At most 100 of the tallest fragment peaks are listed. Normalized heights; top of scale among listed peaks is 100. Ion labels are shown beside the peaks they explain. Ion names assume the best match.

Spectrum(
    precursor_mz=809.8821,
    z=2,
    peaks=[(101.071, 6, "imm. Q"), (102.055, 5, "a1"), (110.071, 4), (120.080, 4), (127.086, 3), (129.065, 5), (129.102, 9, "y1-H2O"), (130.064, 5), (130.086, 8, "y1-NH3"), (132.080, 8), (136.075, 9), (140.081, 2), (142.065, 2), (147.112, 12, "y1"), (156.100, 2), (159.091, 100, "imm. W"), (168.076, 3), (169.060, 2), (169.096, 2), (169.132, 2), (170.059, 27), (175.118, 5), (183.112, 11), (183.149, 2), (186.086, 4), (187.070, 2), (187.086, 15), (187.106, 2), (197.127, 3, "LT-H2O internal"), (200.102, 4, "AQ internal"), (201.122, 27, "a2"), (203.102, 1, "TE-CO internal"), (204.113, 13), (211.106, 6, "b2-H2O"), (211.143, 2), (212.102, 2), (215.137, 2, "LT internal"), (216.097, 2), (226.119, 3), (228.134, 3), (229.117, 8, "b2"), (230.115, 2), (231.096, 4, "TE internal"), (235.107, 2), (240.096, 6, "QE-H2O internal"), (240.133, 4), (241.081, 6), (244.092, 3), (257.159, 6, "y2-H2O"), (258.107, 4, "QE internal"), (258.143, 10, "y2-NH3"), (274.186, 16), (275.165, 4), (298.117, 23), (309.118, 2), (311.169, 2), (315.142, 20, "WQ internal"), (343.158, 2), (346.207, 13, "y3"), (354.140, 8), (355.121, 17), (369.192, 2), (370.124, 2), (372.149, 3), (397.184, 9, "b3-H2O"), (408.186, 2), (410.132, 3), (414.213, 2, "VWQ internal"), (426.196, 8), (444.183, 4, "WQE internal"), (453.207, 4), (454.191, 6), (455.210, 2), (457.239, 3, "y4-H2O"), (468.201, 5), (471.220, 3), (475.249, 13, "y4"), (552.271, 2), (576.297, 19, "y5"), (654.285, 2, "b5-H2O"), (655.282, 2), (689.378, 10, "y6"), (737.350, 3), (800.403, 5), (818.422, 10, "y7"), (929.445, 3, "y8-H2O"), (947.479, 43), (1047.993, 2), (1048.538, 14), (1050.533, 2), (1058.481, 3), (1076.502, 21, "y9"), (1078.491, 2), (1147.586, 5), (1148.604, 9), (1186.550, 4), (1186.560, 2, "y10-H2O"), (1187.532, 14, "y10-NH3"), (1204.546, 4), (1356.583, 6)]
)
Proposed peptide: EVWQEEELTEAQK
Confidence in the match: high, 99%
Precursor error: -1.6 ppm | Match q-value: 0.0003 | Measured neutral mass: 1617.750 Da | Order not shown by the fragments: E1-V2, W3-Q4, A11-Q12

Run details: Protease for the digest: trypsin. For these measurements the instrument was Q Exactive. Multiply charged fragments may be listed at their singly charged m/z, since the data were charge-deconvoluted.